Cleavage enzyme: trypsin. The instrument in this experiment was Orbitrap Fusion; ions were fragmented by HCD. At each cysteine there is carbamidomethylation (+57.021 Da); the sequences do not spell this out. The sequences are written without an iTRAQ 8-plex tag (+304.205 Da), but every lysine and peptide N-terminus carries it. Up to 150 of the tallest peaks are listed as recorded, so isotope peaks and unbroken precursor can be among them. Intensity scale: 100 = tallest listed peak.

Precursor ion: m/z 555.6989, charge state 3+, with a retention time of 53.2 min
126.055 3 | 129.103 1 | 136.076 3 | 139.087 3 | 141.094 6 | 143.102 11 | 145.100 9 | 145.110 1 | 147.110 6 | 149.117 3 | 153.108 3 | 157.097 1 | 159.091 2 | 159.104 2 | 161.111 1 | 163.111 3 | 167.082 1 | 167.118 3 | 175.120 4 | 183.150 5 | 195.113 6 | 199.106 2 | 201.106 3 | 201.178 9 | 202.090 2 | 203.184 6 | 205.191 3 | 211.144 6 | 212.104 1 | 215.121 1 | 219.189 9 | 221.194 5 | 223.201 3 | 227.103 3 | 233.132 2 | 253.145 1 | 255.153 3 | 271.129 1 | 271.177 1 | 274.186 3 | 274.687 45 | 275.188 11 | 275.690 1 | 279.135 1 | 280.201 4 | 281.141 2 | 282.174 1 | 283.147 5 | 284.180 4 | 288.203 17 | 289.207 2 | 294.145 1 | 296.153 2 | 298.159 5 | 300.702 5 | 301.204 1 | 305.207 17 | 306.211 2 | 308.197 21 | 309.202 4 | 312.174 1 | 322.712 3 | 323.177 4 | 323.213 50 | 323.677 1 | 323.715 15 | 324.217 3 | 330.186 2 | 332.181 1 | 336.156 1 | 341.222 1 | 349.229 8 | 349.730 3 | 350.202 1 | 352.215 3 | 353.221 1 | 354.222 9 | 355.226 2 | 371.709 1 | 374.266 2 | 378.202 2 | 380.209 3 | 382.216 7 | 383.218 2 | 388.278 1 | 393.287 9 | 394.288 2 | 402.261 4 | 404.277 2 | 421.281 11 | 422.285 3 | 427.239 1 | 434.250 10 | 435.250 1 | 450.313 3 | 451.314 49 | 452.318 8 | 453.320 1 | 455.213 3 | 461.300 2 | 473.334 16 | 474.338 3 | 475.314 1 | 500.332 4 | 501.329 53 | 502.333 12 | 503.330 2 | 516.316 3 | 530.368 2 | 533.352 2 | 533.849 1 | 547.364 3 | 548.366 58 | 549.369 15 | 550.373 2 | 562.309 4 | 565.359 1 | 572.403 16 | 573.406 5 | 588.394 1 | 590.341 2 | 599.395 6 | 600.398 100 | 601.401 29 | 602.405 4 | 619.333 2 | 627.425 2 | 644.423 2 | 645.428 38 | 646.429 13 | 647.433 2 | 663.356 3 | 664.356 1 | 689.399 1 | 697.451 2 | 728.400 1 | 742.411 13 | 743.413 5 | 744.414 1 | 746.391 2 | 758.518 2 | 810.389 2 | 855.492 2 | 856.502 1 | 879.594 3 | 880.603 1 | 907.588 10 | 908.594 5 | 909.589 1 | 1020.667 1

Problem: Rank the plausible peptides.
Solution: PVVPPLIPPK
How sure: very strong

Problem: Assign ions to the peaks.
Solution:
167.12  internal-PP-CO
183.15  internal-PL-CO
195.11  internal-PP
211.14  internal-PL
274.69  y2^2
275.19  y2^2+i
275.69  y2^2+2i
308.20  internal-PPL
309.20  internal-PPL+i
323.21  y3^2
323.72  y3^2+i
324.22  y3^2+2i
374.27  a1
402.26  b1
451.31  y1
452.32  y1+i
453.32  y1+2i
473.33  a2
474.34  a2+i
501.33  b2
502.33  b2+i
533.35  y7^2
533.85  y7^2+i
548.37  y2
549.37  y2+i
550.37  y2+2i
572.40  a3
573.41  a3+i
600.40  b3
601.40  b3+i
602.41  b3+2i
697.45  b4
879.59  a6
880.60  a6+i
907.59  b6
908.59  b6+i
909.59  b6+2i
1020.67  b7

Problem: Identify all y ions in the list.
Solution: y1, y2, y3 and y7.

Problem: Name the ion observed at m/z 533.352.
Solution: The peak at m/z 533.352 is the ion y7^2, which here means the last 7 residues (PPLIPPK), charge 2+.

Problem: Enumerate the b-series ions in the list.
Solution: b1, b2, b3, b4, b6 and b7.